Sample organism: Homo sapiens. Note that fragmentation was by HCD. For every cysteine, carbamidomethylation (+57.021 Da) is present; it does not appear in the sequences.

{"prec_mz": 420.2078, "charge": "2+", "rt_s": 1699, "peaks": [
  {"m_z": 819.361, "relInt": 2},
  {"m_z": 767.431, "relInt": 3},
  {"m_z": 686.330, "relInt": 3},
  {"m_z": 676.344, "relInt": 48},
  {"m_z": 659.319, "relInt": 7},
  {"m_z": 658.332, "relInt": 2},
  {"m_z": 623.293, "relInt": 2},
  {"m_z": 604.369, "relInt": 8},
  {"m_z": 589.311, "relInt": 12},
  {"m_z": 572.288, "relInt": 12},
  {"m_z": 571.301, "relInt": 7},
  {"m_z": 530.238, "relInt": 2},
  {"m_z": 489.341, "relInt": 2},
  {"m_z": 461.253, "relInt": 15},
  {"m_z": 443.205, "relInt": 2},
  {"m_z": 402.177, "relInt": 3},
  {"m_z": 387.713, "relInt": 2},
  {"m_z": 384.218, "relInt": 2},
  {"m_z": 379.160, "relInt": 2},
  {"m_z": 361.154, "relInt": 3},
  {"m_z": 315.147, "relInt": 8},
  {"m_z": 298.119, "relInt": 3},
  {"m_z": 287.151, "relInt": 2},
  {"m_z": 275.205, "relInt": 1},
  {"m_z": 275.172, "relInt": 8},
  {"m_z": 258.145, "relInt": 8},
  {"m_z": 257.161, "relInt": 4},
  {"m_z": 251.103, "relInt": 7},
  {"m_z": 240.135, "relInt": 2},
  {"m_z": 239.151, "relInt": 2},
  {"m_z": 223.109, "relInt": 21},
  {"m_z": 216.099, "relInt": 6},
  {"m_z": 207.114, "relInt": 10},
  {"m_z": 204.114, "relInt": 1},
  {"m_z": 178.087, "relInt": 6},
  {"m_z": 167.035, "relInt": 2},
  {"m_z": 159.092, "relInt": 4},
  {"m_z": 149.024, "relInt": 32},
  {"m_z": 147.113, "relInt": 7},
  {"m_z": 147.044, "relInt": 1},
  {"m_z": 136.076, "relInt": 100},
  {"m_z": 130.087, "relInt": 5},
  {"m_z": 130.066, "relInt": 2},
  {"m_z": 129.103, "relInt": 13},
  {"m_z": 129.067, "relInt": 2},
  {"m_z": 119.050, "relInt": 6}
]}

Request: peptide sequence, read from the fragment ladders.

With a charge of 2+, the precursor at m/z 420.2078 amounts to 838.401 Da as a neutral molecule.

y ladder as read from the C-terminus, with water plus a proton (19.018) as the base:
y1 147.113: +128.095 = K
y2 275.172: +128.059 = Q
y3 461.253: +186.081 = W
y4 589.311: +128.058 = Q
y5 676.344: +87.033 = S
From the final y ion to the whole peptide (MH+): 163.06 = Y

From a start of one proton (1.007), the b ions read from the N-terminal end:
b2 251.103: +250.096 = a gap that could be S + Y
b3 379.160: +128.057 = Q
From the last b ion up to MH+ less water: 442.24 = a gap of unknown composition

The peptide in the match is YSQWQK, at 838.397 Da by calculation.

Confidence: 0.99
Labelled peaks: 136.076 Y immonium, 676.344 y5, 223.109 a2, 461.253 y3, 129.103 y1-H2O, 572.288 y4-NH3, 589.311 y4, 275.172 y2, 258.145 y2-NH3, 315.147 internal QW, 147.113 y1, 251.103 b2, 659.319 y5-NH3, 571.301 y4-H2O, 216.099 internal SQ, 130.087 y1-NH3, 257.161 y2-H2O, 159.092 W immonium, 402.177 internal SQW, 361.154 b3-H2O, 379.160 b3, 658.332 y5-H2O, 530.238 internal SQWQ, 287.151 internal QW-CO, 443.205 internal QWQ